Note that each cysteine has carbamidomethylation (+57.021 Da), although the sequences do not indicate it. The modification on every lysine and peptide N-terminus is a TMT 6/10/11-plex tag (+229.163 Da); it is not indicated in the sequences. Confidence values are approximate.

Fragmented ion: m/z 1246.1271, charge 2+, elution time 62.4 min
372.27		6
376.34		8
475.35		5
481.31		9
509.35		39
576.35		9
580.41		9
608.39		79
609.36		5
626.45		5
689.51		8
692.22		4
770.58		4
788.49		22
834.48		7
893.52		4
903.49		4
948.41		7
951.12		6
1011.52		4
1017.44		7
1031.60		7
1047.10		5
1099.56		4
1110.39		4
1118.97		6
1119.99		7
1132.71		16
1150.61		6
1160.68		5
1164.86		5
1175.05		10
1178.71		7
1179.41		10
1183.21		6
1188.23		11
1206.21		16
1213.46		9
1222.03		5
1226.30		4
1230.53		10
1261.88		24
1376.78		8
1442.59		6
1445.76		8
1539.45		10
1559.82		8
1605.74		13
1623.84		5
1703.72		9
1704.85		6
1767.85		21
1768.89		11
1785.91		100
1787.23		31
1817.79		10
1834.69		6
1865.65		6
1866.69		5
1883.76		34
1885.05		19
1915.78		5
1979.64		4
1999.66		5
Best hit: AAHVPENS(+79.97)DTEQDVLTVK (99%)
Modified residues: phosphorylation on S8
Chemical formula: C98[13C]8H174N25[15N]2O39P
Calculated monoisotopic mass: 2490.2409 Da
Explained intensity: 74%
Bonds covered: 16 of 17
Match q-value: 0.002
Source protein: Zinc finger protein 106 (ZNF106, Q9H2Y7)
Location: 1363-1380
Protein's organism: Homo sapiens
Neutral mass: 2490.240 Da
Order not fixed by the main ion series: A1-A2
Marked peaks:
y1: 376.34
y2: 475.35
y3: 576.35
y4: 689.51
y5: 788.49
y6: 903.49
y7: 1031.60
y8: 1160.68
y9: 1261.88
y10: 1376.78
y13: 1787.23
y14: 1883.76
b2: 372.27
b3: 509.35
b4: 608.39
b6: 834.48
b7: 948.41
b9: 1230.53
b13: 1703.72
b15: 1915.78
y5-H2O: 770.58
y11-H3PO4: 1445.76
y12-H3PO4: 1559.82
y14-H3PO4: 1785.91
y15-H3PO4: 1885.05
y16-H3PO4²⁺: 1011.52
y17-H3PO4²⁺: 1047.10
b8-H3PO4: 1017.44
b9-H3PO4: 1132.71
b9-NH3: 1213.46
b11-H2O: 1442.59
b13-H3PO4: 1605.74
b15-H3PO4: 1817.79
a3: 481.31
a4: 580.41
b4 isotope: 609.36

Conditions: Organism: Homo sapiens. Experimental condition: strain: HEK293T; material: cells; extract: phosphopeptide enrichment (Fe-NTA); fraction: 4. The protease here was trypsin. The peptide ions were fragmented by CID; the mass spectrometer was Orbitrap Fusion Lumos. Fragments were measured at unit resolution, so match them within 0.5 m/z.